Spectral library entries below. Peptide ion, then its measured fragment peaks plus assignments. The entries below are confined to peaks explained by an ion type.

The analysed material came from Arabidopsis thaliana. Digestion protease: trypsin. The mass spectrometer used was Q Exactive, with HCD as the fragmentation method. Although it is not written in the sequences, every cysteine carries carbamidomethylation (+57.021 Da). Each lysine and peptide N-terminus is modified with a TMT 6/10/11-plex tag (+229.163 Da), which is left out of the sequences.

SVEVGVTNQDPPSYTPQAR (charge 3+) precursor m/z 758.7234
136.074 5 Imm-Y
175.117 8 y1
185.090 3 internal PS
216.096 8 internal TN
230.170 22 tag ion
244.090 4 internal QD
416.271 9 b2
454.241 3 y4-NH3
460.237 12 y8^2
471.267 17 y4
508.760 44 y9^2
545.312 28 b3
572.313 12 y5
644.379 23 b4
683.381 4 b5-H2O
701.402 54 b5
735.375 9 y6
800.472 37 b6
822.410 21 y7
883.503 7 b7-H2O
901.520 15 b7
919.463 46 y8
998.495 5 y9-H2O
999.495 10 y9-NH3
1015.556 8 b8
1016.516 100 y9
1131.524 5 y10
1241.604 5 b10-NH3
1258.642 18 b10
Assignment confidence: high

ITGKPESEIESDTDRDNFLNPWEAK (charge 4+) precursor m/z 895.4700
230.170 56 tag ion
315.259 12 a1
343.252 15 b1
376.273 27 y1
429.790 18 b4^2
430.241 14 y5^2
447.313 35 y2
542.839 29 b6^2
576.354 40 y3
650.876 16 b8^2
707.419 18 b9^2
744.712 22 b16^3
762.427 14 y4
771.937 21 b10^2
809.932 40 y11^2
831.740 12 b18^3
859.482 54 y5
872.974 43 b12^2
890.963 35 parent-H2O^4
891.211 61 parent-NH3^4
891.461 100 parent-NH3^4 13C
907.465 52 b20^3
917.962 31 y13^2
973.522 13 y6
981.003 27 b14^2
1001.828 15 b22^3
1019.003 33 y15^2
1044.844 13 b23^3
1079.531 21 y24^3
1140.059 13 y17^2
1140.553 24 y17^2 13C
1248.068 15 y19^2
1360.685 29 b20^2
1361.164 92 y21^2
Assignment confidence: high

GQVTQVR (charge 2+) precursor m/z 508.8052
158.092 20 y1-NH3
175.119 87 y1
230.113 9 internal TQ
230.170 40 tag ion
257.161 21 y2-NH3
274.185 6 y2
287.192 10 b1
329.179 5 internal QVT
385.217 5 y3-NH3
387.254 8 a2
402.244 6 y3
415.250 44 b2
486.331 17 a3
499.800 17 parent-H2O^2
500.296 19 parent-NH3^2
503.294 12 y4
514.318 57 b3
587.370 5 a4
597.356 21 b4-H2O
602.363 12 y5
615.366 51 b4
715.428 19 a5
725.414 12 b5-H2O
726.406 6 b5-NH3
730.426 11 y6
743.424 100 b5
825.456 5 b6-NH3
Assignment confidence: high

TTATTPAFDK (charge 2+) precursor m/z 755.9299
230.170 83 tag ion
303.222 14 a1
331.216 29 b1
376.275 90 y1
404.269 5 a2
431.192 7 internal PAFD
432.265 24 b2
475.306 10 a3
491.300 17 y2
503.302 31 b3
576.356 6 a4
586.336 5 b4-H2O
604.350 43 b4
638.370 16 y3
677.397 16 a5
687.393 17 b5-H2O
705.397 53 b5
709.411 5 y4
746.926 24 parent-H2O^2
806.460 100 y5
873.491 11 b7
907.503 22 y6
1008.561 21 y7
1020.558 6 b8
1021.562 6 b8 13C
1079.581 14 y8
1117.572 4 b9-H2O
1135.581 39 b9
1180.645 19 y9
Assignment confidence: high

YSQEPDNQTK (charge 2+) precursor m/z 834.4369
230.170 81 tag ion
327.129 3 internal PDN
365.237 19 a1
376.275 26 y1
393.233 33 b1
452.271 6 a2
455.187 3 internal PDNQ
477.323 24 y2
480.265 21 b2
580.328 12 a3
588.358 3 y3-NH3
590.315 3 b3-H2O
605.380 11 y3
608.323 28 b3
702.403 6 y4-NH3
709.372 31 a4
719.425 50 y4
737.366 71 b4
817.426 5 y5-NH3
825.432 23 parent-H2O^2
825.925 44 parent-NH3^2
914.483 6 y6-NH3
931.504 100 y6
949.446 44 b6
1042.527 5 y7-H2O
1060.544 15 y7
1063.485 9 b7
1163.548 4 a8
1171.577 4 y8-NH3
1188.601 7 y8
1191.540 10 b8
1257.620 3 y9-H2O
1258.616 4 y9-NH3
1275.631 26 y9
1292.601 6 b9
Assignment confidence: high

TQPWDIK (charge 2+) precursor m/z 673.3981
159.090 3 Imm-W
230.170 61 tag ion
284.139 3 internal PW
303.222 13 a1
331.217 39 b1
376.275 46 y1
399.166 9 internal PWD
431.280 19 a2
441.266 13 b2-H2O
459.276 73 b2
489.359 85 y2
499.283 5 y6-H2O^2
556.328 3 b3
604.386 23 y3
664.392 14 parent-H2O^2
664.889 18 parent-NH3^2
714.412 7 a4
742.408 8 b4
790.468 12 y4
839.422 3 b5-H2O
857.435 76 b5
887.518 100 y5
970.520 12 b6
997.562 7 y6-H2O
998.552 16 y6-NH3
1015.573 9 y6
Assignment confidence: high